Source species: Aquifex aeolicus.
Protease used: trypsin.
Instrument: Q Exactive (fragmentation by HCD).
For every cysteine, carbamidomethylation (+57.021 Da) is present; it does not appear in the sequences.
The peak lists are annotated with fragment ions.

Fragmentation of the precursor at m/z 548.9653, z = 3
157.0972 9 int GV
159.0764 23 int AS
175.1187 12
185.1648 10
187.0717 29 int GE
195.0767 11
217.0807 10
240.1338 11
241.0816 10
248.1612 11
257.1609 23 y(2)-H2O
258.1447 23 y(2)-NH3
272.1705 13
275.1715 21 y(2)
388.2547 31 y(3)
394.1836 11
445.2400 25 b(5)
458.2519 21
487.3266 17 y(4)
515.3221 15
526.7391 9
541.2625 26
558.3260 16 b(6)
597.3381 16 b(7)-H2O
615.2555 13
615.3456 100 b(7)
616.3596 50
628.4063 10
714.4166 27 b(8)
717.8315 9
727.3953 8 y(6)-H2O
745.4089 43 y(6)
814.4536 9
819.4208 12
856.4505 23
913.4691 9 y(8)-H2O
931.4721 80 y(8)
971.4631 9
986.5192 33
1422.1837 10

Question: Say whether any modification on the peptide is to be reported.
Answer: The answer is no.

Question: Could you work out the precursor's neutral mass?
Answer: Neutral mass = 3 × (m/z − 1.00728) = 1643.874 Da.

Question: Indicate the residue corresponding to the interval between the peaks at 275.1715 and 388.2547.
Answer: It works out to 113.0832, which fits leucine or isoleucine (L/I) (residue mass 113.0841).

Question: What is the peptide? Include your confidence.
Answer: KASSALGVGEEEVIQK
Match confidence: 99%